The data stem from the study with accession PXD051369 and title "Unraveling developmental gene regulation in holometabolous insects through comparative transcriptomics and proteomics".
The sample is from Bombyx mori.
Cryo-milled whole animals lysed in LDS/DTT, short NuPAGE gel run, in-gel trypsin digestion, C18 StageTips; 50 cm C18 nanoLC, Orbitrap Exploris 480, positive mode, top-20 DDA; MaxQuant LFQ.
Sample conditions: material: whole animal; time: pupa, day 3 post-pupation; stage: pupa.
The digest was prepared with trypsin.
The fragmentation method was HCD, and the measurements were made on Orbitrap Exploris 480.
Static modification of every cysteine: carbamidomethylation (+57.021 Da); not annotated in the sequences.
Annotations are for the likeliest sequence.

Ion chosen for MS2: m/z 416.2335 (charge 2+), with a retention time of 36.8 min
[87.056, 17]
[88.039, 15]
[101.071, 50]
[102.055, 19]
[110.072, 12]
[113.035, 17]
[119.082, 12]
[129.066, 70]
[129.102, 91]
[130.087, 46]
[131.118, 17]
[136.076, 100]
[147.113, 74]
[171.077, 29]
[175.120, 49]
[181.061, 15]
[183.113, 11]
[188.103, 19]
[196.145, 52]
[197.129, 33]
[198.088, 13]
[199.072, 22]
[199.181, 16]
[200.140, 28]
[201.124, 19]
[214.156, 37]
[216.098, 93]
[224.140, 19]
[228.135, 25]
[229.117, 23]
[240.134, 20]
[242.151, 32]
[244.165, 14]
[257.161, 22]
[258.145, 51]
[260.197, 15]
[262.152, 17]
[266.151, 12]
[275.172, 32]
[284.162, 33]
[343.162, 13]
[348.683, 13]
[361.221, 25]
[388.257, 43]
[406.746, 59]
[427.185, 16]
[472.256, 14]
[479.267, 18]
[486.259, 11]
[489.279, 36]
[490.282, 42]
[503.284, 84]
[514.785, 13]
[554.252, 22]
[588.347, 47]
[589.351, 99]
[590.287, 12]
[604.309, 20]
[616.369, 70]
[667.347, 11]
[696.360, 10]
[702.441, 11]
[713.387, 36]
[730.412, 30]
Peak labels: 87.056 -> Imm-N | 88.039 -> Imm-D | 101.071 -> Imm-Q | 129.102 -> y1-H2O | 130.087 -> y1-NH3 | 147.113 -> y1 | 188.103 -> a2 | 198.088 -> b2-H2O | 199.072 -> b2-NH3 | 216.098 -> b2 | 257.161 -> y2-H2O | 258.145 -> y2-NH3 | 275.172 -> y2 | 343.162 -> int NID | 388.257 -> y3 | 427.185 -> b4-NH3 | 486.259 -> y4-NH3 | 503.284 -> y4 | 616.369 -> y5 | 667.347 -> b6-H2O | 713.387 -> y6-NH3 | 730.412 -> y6
Best match: TNIDLQK, 0.99
Formula: C35H62N10O13
Calculated mass: 830.4498 Da
Precursor mass error: +3.2 ppm
Explained intensity: 42%
Bond coverage: 6 of 6
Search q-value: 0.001
Precursor neutral mass: 830.452 Da
Order not shown by the fragments: none